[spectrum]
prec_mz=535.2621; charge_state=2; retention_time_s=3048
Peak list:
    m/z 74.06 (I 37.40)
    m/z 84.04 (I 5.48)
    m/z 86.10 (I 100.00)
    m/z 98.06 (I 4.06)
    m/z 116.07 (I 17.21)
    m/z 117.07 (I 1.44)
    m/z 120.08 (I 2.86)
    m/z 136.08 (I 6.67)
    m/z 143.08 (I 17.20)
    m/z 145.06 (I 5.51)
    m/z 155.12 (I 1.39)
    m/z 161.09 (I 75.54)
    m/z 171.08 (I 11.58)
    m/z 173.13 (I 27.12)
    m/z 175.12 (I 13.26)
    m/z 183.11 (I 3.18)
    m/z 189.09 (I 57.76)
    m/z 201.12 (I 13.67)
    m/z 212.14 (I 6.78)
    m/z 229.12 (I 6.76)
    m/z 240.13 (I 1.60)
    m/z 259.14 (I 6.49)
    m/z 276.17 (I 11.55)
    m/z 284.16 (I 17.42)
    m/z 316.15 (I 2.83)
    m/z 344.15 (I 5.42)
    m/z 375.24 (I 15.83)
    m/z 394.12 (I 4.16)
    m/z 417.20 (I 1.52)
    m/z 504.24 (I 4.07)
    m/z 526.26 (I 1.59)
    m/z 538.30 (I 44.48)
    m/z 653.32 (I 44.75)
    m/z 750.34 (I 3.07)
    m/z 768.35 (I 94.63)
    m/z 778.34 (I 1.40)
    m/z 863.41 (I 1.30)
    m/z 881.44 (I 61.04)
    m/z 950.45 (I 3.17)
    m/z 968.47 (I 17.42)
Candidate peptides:
#1 TSLDDYVTR (confidence 99%)
Chemical formula: C45H72N12O18 | Theoretical neutral mass: 1068.5088 Da | Precursor mass error: +0.8 ppm | Share of listed intensity explained: 91% | Cleavages seen: 8 of 8 | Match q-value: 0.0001 | From protein: Heat shock protein 90 (GL50803_0098054, A0A644F9H9) | Residues the ladder does not order: none
Annotated peaks: 86.10: immonium L/I, 768.35: y6, 161.09: a2, 881.44: y7, 189.09: b2, 653.32: y5, 538.30: y4, 74.06: a1, 173.13: int SL-CO, 284.16: b3-H2O, 968.47: y8, 375.24: y3, 201.12: int SL, 175.12: y1, 171.08: b2-H2O, 276.17: y2, 229.12: int LD, 136.08: immonium Y, 259.14: y2-NH3, 344.15: int LDD, 394.12: int DDY, 183.11: int SL-H2O, 950.45: y8-H2O, 750.34: y6-H2O, 316.15: int SLD, 526.26: precursor-H2O 2+, 417.20: b4

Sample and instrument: The analysed material came from Giardia lamblia ATCC 50803. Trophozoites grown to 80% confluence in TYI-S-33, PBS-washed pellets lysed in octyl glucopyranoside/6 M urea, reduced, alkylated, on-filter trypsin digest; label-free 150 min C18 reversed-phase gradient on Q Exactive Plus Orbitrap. Experimental condition: material: trophozoite cells; medium: TYI-S-33; strain: WB-C6; genotype: parental, metronidazole sensitive. Digestion of the proteins employed trypsin. MS/MS on Q Exactive Plus, fragmentation by HCD.